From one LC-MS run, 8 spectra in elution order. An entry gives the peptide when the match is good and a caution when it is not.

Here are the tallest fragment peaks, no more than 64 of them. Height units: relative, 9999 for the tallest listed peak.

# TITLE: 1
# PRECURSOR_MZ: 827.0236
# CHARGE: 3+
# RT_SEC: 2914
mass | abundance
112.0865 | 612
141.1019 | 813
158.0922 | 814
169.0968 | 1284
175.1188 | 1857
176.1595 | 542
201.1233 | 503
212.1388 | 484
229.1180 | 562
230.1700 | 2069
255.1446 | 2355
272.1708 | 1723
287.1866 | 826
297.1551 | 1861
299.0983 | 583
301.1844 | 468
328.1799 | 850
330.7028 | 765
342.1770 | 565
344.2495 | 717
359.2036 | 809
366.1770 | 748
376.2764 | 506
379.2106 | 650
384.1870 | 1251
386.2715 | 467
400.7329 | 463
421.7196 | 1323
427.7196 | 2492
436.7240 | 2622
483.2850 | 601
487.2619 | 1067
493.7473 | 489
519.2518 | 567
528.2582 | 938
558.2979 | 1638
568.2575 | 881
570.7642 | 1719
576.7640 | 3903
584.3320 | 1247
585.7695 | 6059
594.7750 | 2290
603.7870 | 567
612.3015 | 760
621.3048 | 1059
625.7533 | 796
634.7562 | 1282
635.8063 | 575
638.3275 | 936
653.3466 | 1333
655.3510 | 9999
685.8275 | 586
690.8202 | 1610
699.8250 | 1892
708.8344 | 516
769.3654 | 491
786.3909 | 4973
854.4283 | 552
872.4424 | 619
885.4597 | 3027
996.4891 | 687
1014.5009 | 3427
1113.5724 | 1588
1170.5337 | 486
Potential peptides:
#1 [TMT6plex]-RNTSS[Phospho]DNS[Phospho]DVEVMPAQSPR (confidence 0.65)
#2 [TMT6plex]-RNTS[Phospho]SDNS[Phospho]DVEVMPAQSPR (confidence 0.30)
The peaks do not settle the modification site.
Source protein: Chromodomain-helicase-DNA-binding protein 8 (CHD8, Q9HCK8)
Assigned peaks, assuming the first:
  112.0865 imm R-NH3
  141.1019 PA-CO internal
  158.0922 y1-NH3
  169.0968 PA internal
  175.1188 y1
  201.1233 VE-CO internal
  229.1180 VE internal
  230.1700 intact tag
  255.1446 y2-NH3
  272.1708 y2
  297.1551 PAQ internal
  301.1844 b3++
  328.1799 y6++
  342.1770 y3-NH3
  359.2036 y3
  379.2106 b5-H3PO4++
  384.1870 PAQS internal
  386.2715 b1
  436.7240 b6-H3PO4++
  483.2850 b2-NH3
  487.2619 y4
  493.7473 b7-H3PO4++
  558.2979 y5
  584.3320 b3-NH3
  634.7562 b9-H3PO4++
  638.3275 y6-NH3
  655.3510 y6
  769.3654 y7-NH3
  786.3909 y7
  872.4424 b6-H3PO4
  885.4597 y8
  996.4891 y9-H2O
  1014.5009 y9
  1113.5724 y10

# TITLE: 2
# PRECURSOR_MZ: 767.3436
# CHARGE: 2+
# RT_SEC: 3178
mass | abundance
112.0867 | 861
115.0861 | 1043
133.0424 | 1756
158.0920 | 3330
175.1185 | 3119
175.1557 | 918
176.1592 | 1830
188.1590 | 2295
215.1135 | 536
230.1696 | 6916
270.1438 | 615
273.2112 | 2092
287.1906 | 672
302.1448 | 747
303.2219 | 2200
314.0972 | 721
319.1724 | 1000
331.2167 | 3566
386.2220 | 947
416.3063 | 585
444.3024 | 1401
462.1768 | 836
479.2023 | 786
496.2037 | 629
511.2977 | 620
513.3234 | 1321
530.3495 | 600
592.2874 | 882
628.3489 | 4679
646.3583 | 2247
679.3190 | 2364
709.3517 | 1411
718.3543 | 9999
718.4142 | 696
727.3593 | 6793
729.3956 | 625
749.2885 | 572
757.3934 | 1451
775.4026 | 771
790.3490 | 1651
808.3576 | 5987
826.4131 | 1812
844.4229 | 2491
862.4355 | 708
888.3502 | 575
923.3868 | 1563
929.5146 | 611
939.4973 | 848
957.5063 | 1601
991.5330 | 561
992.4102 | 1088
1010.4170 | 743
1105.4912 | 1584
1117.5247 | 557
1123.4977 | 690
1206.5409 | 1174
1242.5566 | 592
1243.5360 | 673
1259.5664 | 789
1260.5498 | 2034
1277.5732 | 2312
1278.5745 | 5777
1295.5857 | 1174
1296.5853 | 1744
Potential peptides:
#1 [TMT6plex]-TLS[Phospho]DESLC[Carbamidomethyl]SGR (confidence 0.99)
Bonds covered: 9 of 10
Source protein: Signal-induced proliferation-associated 1-like protein 3 (SIPA1L3, O60292)
Assigned peaks:
  112.0867 imm R-NH3
  133.0424 imm C(cam)
  158.0920 y1-NH3
  175.1185 y1
  215.1135 y2-NH3
  230.1696 intact tag
  302.1448 y3-NH3
  303.2219 a1
  319.1724 y3
  331.2167 b1
  416.3063 a2
  444.3024 b2
  462.1768 y4-NH3
  479.2023 y4
  513.3234 b3-H3PO4
  592.2874 y5
  628.3489 b4-H3PO4
  679.3190 y6
  718.3543 precursor-H3PO4++
  757.3934 b5-H3PO4
  790.3490 y7-H2O
  808.3576 y7
  844.4229 b6-H3PO4
  923.3868 y8
  957.5063 b7-H3PO4
  992.4102 y9-H3PO4
  1105.4912 y10-H3PO4

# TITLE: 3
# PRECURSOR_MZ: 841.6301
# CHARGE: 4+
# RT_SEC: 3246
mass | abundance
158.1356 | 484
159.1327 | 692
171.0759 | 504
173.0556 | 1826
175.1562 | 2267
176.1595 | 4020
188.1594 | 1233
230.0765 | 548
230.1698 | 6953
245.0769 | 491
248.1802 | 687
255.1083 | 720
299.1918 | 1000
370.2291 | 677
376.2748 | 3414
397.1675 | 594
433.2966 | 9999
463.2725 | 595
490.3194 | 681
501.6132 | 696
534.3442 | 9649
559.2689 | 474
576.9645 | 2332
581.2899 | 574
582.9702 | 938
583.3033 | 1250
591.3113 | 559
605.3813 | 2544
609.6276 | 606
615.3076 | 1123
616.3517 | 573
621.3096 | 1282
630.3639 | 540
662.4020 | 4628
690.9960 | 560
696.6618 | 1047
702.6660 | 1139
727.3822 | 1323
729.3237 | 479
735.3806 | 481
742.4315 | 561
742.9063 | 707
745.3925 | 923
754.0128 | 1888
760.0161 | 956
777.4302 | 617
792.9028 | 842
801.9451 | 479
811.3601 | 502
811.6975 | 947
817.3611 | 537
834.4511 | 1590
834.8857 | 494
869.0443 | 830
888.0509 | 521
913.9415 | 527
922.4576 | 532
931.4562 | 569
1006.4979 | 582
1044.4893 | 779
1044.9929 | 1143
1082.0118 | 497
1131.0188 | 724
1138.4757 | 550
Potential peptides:
#1 [TMT6plex]-S[Phospho]ALEDK[TMT6plex]ERDEDDEDGDGDGDGATGK[TMT6plex] (confidence 0.99)
Bonds covered: 12 of 24
Source protein: Methionine aminopeptidase 2 (METAP2, P50579)
Assigned peaks:
  173.0556 DG internal
  230.0765 GDG internal
  230.1698 intact tag
  245.0769 ED internal
  370.2291 b2-H3PO4
  376.2748 y1
  397.1675 b1
  433.2966 y2
  534.3442 y3
  581.2899 b3
  583.3033 b6-NH3++
  605.3813 y4
  609.6276 b11+++
  662.4020 y5
  727.3822 b5-H3PO4
  729.3237 b14+++
  742.9063 b9-H3PO4++
  777.4302 y6
  834.4511 y7
  922.4576 b12-H3PO4++
  1006.4979 y9
  1044.4893 b14-H3PO4++
  1044.9929 b14-H3PO4++ iso1

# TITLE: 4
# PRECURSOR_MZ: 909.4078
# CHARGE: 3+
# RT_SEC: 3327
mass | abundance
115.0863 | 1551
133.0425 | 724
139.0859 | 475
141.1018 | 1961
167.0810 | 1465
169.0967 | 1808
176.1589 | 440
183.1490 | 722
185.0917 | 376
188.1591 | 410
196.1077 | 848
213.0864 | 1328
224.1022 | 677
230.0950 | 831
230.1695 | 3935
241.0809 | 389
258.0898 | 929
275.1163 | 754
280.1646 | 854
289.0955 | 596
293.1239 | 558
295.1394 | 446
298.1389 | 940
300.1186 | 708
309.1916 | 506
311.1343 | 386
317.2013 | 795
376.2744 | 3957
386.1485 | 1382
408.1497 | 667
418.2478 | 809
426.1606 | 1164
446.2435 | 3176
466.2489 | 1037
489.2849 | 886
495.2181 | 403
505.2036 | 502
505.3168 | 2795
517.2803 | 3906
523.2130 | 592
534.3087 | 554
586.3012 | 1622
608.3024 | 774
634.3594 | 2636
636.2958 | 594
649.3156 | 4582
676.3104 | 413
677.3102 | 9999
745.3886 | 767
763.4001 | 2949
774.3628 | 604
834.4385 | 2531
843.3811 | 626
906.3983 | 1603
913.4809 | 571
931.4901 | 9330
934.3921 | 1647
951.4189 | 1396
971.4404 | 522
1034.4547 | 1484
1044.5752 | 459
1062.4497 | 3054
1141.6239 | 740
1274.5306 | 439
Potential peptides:
#1 [TMT6plex]-SEAC[Carbamidomethyl]PC[Carbamidomethyl]QPDSGS[Phospho]PLPAEEEK[TMT6plex] (confidence 0.80)
#2 [TMT6plex]-SEAC[Carbamidomethyl]PC[Carbamidomethyl]QPDS[Phospho]GSPLPAEEEK[TMT6plex] (confidence 0.20)
The peaks do not settle the modification site.
Source protein: Protein scribble homolog (SCRIB, Q14160)
Assigned peaks, assuming the first:
  133.0425 imm C(cam)
  141.1018 PA-CO internal
  169.0967 PA internal
  185.0917 PD-CO internal
  213.0864 PD internal
  230.0950 C[Carbamidomethyl]P-CO internal
  230.1695 intact tag
  258.0898 C[Carbamidomethyl]P internal
  289.0955 C[Carbamidomethyl]Q internal
  298.1389 PAE internal
  300.1186 PDS internal
  317.2013 b1
  376.2744 y1
  386.1485 PC[Carbamidomethyl]Q internal
  418.2478 a2
  446.2435 b2
  466.2489 y6++
  489.2849 a3
  505.3168 y2
  517.2803 b3
  634.3594 y3
  649.3156 a4
  677.3102 b4
  745.3886 y4-H2O
  763.4001 y4
  774.3628 b5
  834.4385 y5
  906.3983 a6
  913.4809 y6-H2O
  931.4901 y6
  934.3921 b6
  1034.4547 a7
  1044.5752 y7
  1062.4497 b7
  1141.6239 y8
  1274.5306 b9

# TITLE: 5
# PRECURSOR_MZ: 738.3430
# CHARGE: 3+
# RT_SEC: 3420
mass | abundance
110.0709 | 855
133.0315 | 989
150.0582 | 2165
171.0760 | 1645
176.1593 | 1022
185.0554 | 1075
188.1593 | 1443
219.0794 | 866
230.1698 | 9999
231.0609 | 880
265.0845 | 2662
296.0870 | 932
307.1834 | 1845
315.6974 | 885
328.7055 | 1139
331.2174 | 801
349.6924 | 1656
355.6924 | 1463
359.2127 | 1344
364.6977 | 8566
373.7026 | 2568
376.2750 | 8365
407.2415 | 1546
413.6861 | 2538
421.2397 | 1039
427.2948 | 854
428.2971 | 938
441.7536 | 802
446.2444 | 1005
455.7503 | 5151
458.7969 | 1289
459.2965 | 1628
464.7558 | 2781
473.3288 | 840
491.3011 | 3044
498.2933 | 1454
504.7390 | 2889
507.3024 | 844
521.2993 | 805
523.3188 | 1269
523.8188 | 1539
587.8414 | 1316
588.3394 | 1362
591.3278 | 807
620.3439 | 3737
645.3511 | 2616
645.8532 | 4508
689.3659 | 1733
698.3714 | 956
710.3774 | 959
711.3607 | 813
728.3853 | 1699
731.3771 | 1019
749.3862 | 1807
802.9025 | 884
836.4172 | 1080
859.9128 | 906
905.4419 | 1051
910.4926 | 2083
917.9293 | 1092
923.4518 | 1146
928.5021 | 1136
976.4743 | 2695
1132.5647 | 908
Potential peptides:
#1 [TMT6plex]-RASS[Phospho]DLSIAS[Phospho]SEEDK[TMT6plex] (confidence 0.70)
#2 [TMT6plex]-RAS[Phospho]SDLSIAS[Phospho]SEEDK[TMT6plex] (confidence 0.15)
#3 [TMT6plex]-RASS[Phospho]DLSIASS[Phospho]EEDK[TMT6plex] (confidence 0.10)
The peaks do not settle the modification site.
Source protein: STE20-like serine/threonine-protein kinase (SLK, Q9H2G2)
Assigned peaks, assuming the first:
  230.1698 intact tag
  307.1834 b4-H3PO4++
  364.6977 b5-H3PO4++
  376.2750 y1
  413.6861 b5++
  421.2397 b6-H3PO4++
  464.7558 b7-H3PO4++
  491.3011 y2
  504.7390 b7-H2O++
  521.2993 b8-H3PO4++
  620.3439 y3
  728.3853 b5-H3PO4
  731.3771 y4-H2O
  749.3862 y4
  836.4172 y5
  905.4419 y6-H3PO4
  928.5021 b7-H3PO4
  976.4743 y7-H3PO4

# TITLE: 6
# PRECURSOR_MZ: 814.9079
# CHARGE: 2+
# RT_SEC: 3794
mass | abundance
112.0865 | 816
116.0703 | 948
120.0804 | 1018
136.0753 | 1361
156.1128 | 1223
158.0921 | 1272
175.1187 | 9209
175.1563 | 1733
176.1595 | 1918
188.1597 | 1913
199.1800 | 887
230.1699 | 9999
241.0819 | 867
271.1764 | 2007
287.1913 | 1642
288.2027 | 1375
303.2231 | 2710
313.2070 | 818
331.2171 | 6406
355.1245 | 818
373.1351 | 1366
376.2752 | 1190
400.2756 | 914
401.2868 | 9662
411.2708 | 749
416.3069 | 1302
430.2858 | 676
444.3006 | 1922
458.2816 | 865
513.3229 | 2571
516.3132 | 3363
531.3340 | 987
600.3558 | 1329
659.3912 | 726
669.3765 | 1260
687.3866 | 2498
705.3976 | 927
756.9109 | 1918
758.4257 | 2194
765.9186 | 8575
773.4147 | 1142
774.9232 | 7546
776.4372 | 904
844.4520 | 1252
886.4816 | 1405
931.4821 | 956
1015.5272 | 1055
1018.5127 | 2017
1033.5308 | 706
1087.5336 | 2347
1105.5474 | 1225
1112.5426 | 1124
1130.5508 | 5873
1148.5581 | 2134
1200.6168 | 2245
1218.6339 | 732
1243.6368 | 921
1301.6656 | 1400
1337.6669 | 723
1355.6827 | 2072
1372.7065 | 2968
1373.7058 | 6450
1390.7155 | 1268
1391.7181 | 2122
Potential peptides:
#1 [TMT6plex]-TLS[Phospho]SSAQEDIIR (confidence 0.60)
#2 [TMT6plex]-TLSS[Phospho]SAQEDIIR (confidence 0.35)
The peaks do not settle the modification site.
Source protein: SH2 domain-containing protein 4A (SH2D4A, Q9H788)
Assigned peaks, assuming the first:
  112.0865 imm R-NH3
  158.0921 y1-NH3
  175.1187 y1
  230.1699 intact tag
  271.1764 y2-NH3
  288.2027 y2
  303.2231 a1
  331.2171 b1
  355.1245 QED-H2O internal
  373.1351 QED internal
  401.2868 y3
  416.3069 a2
  444.3006 b2
  513.3229 b3-H3PO4
  516.3132 y4
  600.3558 b4-H3PO4
  687.3866 b5-H3PO4
  758.4257 b6-H3PO4
  765.9186 precursor-H3PO4++
  773.4147 y6
  844.4520 y7
  886.4816 b7-H3PO4
  931.4821 y8
  1015.5272 b8-H3PO4
  1018.5127 y9
  1087.5336 y10-H3PO4
  1130.5508 b9-H3PO4
  1200.6168 y11-H3PO4
  1243.6368 b10-H3PO4

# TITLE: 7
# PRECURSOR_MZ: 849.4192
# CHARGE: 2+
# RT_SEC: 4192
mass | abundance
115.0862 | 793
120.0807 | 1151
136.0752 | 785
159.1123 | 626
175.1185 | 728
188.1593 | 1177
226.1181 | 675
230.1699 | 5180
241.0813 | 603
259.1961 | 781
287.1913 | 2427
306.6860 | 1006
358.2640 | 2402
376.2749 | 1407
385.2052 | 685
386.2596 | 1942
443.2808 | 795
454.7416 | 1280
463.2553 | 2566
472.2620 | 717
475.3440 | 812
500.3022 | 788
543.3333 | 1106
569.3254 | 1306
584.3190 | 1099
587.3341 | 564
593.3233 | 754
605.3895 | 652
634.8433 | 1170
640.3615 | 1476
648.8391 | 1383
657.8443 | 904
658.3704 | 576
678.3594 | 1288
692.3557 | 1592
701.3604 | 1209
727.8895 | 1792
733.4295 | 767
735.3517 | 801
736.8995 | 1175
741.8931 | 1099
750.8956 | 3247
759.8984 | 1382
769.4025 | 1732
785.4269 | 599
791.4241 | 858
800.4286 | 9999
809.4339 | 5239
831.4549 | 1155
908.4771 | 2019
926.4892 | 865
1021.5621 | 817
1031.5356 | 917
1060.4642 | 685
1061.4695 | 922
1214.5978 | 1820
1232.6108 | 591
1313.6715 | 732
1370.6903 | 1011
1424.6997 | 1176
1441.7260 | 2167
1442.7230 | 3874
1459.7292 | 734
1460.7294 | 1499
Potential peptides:
#1 [TMT6plex]-GVGGSAERLEES[Phospho]VV (confidence 0.70)
#2 [TMT6plex]-GVGGS[Phospho]AERLEESVV (confidence 0.25)
The peaks do not settle the modification site.
Source protein: Leucine-rich repeat and fibronectin type-III domain-containing protein 4 (LRFN4, Q6PJG9)
Assigned peaks, assuming the first:
  230.1699 intact tag
  259.1961 a1
  287.1913 b1
  358.2640 a2
  386.2596 b2
  443.2808 b3
  463.2553 b8-H2O++
  472.2620 b8++
  500.3022 b4
  569.3254 b5-H2O
  584.3190 b10-H2O++
  587.3341 b5
  593.3233 b10++
  640.3615 b6-H2O
  648.8391 b11-H2O++
  657.8443 b11++
  658.3704 b6
  692.3557 b12-H3PO4++
  741.8931 b13-H3PO4++
  769.4025 b7-H2O
  800.4286 precursor-H3PO4++
  926.4892 b8-NH3
  1214.5978 y12-H3PO4
  1313.6715 y13-H3PO4

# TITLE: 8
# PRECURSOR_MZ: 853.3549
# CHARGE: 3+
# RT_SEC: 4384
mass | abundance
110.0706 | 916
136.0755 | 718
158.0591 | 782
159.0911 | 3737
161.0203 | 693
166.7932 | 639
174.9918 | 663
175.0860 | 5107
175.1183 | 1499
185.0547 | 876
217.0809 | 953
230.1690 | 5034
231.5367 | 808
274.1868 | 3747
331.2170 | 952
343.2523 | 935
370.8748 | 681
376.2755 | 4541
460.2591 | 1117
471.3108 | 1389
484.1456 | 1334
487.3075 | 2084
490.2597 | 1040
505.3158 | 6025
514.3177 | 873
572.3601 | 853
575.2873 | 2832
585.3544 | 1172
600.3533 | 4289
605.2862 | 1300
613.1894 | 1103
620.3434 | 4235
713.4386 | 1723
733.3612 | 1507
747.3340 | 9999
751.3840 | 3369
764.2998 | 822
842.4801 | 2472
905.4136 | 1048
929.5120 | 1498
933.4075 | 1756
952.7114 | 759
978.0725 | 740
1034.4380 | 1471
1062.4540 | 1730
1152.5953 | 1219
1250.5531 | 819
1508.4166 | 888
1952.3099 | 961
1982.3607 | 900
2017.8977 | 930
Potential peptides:
#1 [TMT6plex]-LQELESC[Carbamidomethyl]S[Phospho]GLGS[Phospho]TSDDTDVR (confidence 0.40)
#2 [TMT6plex]-LQELESC[Carbamidomethyl]S[Phospho]GLGSTS[Phospho]DDTDVR (confidence 0.30)
#3 [TMT6plex]-LQELESC[Carbamidomethyl]S[Phospho]GLGST[Phospho]SDDTDVR (confidence 0.25)
The peaks do not settle the modification site.
Source protein: GTPase-activating protein and VPS9 domain-containing protein 1 (GAPVD1, Q14C86)
Assigned peaks, assuming the first:
  175.1183 y1
  230.1690 intact tag
  274.1868 y2
  343.2523 b1
  471.3108 b2
  490.2597 y4
  572.3601 a3
  600.3533 b3
  605.2862 y5
  713.4386 b4
  842.4801 b5
  929.5120 b6
  1034.4380 y10-H3PO4

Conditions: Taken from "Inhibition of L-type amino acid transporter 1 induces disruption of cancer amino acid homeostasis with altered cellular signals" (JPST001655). Biological source: Homo sapiens. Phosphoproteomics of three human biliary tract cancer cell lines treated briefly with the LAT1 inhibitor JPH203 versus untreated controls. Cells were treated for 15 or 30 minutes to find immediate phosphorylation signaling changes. The sample: material: biliary tract cancer cells; strain: KKU-100; time: 30 min; extract: Fe(III)-IMAC phosphopeptide enrichment. Digested with trypsin. Mass spectrometer: Q Exactive.